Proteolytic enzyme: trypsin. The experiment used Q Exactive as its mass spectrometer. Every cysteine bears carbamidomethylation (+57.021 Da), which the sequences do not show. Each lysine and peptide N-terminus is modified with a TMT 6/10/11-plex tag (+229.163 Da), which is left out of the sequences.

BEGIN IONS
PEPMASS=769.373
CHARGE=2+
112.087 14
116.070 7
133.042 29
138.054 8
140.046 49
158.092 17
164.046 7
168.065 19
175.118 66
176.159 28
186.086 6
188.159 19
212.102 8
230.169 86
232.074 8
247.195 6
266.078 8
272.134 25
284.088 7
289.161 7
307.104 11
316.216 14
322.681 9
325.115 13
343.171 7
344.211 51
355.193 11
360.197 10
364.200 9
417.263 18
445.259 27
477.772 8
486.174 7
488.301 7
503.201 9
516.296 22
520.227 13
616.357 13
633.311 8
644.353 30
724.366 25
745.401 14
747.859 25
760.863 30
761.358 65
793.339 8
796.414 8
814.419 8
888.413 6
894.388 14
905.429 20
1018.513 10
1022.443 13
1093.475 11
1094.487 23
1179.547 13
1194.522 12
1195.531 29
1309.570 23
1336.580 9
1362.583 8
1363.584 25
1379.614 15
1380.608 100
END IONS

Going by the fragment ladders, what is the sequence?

Taking the precursor at m/z 769.373 with its charge of 2+, we get a neutral mass of 1536.731 Da.

y series from the C-terminal end, starting value H2O + H+ (19.018):
y1 175.118: +156.100 = R
y2 289.161: +114.043 = N
y3 360.197: +71.036 = A
y4 520.227: +160.030 = C(+57.02)
y5 633.311: +113.084 = L/I
y6 793.339: +160.028 = C(+57.02)
y7 894.388: +101.049 = T
y8 1022.443: +128.055 = Q
y9 1093.475: +71.032 = A
y10 1194.522: +101.047 = T
Between the last y ion and the whole peptide (MH+): 343.22 = N with the terminal +229.16

Reading from the N-terminal end, the b series starts at a proton (1.007):
b1 344.211: +343.204 = N with the terminal +229.16
b2 445.259: +101.048 = T
b3 516.296: +71.037 = A
b4 644.353: +128.057 = Q
b5 745.401: +101.048 = T
b6 905.429: +160.028 = C(+57.02)
b7 1018.513: +113.084 = L/I

NTAQTCICANR, calculated mass 1536.734 Da, is the peptide that was matched. The steps do not tell L from I, so the letters chosen there are not shown by the ladders.

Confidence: 0.99
What each peak is: 230.169 cleaved tag, 175.118 y1+, 344.211 b1+, 644.353 b4+, 760.863 p-NH3++, 133.042 imm. C(cam), 445.259 b2+, 272.134 y2-NH3+, 516.296 b3+, 905.429 b6+, 417.263 a2+, 158.092 y1-NH3+, 112.087 imm. R-NH3, 316.216 a1+, 745.401 b5+, 894.388 y7+, 1022.443 y8+, 616.357 a4+, 520.227 y4+, 1194.522 y10+, 1093.475 y9+, 360.197 y3+, 1018.513 b7+, 503.201 y4-NH3+, 793.339 y6+, 633.311 y5+, 343.171 y3-NH3+, 488.301 a3+, 289.161 y2+